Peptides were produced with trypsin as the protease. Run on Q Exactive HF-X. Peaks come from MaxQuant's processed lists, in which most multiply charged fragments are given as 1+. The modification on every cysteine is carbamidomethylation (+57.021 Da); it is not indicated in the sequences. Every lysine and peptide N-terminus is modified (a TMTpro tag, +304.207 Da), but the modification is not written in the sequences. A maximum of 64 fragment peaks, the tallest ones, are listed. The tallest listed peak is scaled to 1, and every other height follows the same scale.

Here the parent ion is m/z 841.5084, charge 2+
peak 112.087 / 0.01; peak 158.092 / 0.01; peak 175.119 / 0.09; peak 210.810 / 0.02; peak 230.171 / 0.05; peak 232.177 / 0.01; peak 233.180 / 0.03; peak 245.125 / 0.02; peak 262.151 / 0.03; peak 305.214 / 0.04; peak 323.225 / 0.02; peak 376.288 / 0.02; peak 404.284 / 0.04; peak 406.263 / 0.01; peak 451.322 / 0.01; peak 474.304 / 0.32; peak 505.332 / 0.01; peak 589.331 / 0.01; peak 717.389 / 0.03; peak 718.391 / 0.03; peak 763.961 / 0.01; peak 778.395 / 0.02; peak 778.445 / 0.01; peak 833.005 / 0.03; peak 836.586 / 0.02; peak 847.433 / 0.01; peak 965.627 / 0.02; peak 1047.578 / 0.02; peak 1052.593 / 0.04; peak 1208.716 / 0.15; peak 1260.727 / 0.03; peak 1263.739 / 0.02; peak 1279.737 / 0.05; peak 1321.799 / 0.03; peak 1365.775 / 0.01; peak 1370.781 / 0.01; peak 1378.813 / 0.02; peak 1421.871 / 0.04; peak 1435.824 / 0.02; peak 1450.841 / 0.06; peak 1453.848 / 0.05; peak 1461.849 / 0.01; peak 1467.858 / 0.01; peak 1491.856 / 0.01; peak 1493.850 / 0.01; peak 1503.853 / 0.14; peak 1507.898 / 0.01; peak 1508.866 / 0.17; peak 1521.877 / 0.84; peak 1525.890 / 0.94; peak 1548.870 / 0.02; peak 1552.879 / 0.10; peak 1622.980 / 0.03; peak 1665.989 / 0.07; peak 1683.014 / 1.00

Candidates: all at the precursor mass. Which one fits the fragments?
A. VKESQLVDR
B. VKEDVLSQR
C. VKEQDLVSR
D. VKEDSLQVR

Answer: C, VKEQDLVSR.

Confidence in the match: confident, 99%
Annotation: {"imm(R-NH3)": 112.09, "y1-NH3+": 158.09, "y1+": 175.12, "y2-NH3+": 245.13, "y2+": 262.15, "tag ion": 305.21, "a1+": 376.29, "b1+": 404.28, "y4+": 474.30, "y5+": 589.33, "y6+": 717.39, "b2+": 836.59, "b3+": 965.63, "b5+": 1208.72, "y8-H2O+": 1260.73, "b6+": 1321.80, "b8+": 1507.90}